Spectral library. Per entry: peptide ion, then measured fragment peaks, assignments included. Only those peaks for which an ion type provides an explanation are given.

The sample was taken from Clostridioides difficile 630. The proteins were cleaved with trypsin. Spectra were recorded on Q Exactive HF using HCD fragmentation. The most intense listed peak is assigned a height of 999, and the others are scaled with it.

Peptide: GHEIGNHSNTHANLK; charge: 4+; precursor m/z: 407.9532
102.055	82	imm. E
110.072	999	imm. H
129.103	624	y1-H2O
130.087	375	y1-NH3
147.113	350	y1
167.093	279	a2
186.088	121	internal AN
195.088	612	b2
260.197	101	y2
291.672	62	y5++
306.120	77	b3-H2O
324.130	235	b3
374.240	70	y3
445.276	200	y4
457.204	62	b13+++
464.705	78	b9-H2O++
473.713	65	b9++
568.285	91	y10++
582.336	70	y5
588.283	63	y11-NH3++
Confidence: 99%

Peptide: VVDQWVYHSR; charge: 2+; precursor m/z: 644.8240
101.072	104	imm. Q
136.076	540	imm. Y
159.092	111	imm. W
171.149	999	a2
175.119	216	y1
199.145	420	b2
244.092	260	internal DQ
262.151	260	y2
301.130	85	internal YH
314.171	114	b3
343.161	100	internal VDQ
399.210	259	y3
424.216	99	y6++
430.173	133	internal DQW
479.237	89	y7-H2O++
479.732	262	y7-NH3++
529.241	132	internal VDQW
545.756	91	y8++
562.274	920	y4
628.312	100	b5
661.342	861	y5
830.397	99	y6-NH3
847.421	850	y6
958.454	197	y7-NH3
975.479	330	y7
1073.481	108	y8-NH3
1090.508	947	y8
Confidence: 99%

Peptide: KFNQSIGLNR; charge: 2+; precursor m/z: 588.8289
101.071	226	imm. Q
120.081	170	imm. F
175.119	227	y1
200.140	408	internal LN-CO
228.135	143	internal LN
276.171	113	b2
459.267	377	y4
580.319	202	p-NH3++
659.383	516	y6
770.422	117	y7-NH3
787.443	350	y7
884.463	162	y8-NH3
901.485	999	y8
1048.555	979	y9
Confidence: 99%

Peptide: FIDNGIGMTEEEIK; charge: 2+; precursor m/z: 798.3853
120.081	954	imm. F
129.103	121	y1-H2O
130.086	97	y1-NH3
147.113	137	y1
230.077	90	internal DN
231.099	31	internal TE
233.165	999	a2
259.093	49	internal EE
260.197	152	y2
261.160	194	b2
285.155	48	internal NGI
287.098	181	internal DNG
371.230	74	y3-H2O
376.187	108	b3
389.240	56	y3
400.183	73	internal IDNG
518.285	115	y4
530.229	188	b5-NH3
547.253	121	b5
647.323	92	y5
748.374	178	y6
879.414	97	y7
936.436	809	y8
1049.519	132	y9
1106.535	160	y10
1220.589	104	y11
1335.610	208	y12
Confidence: 99%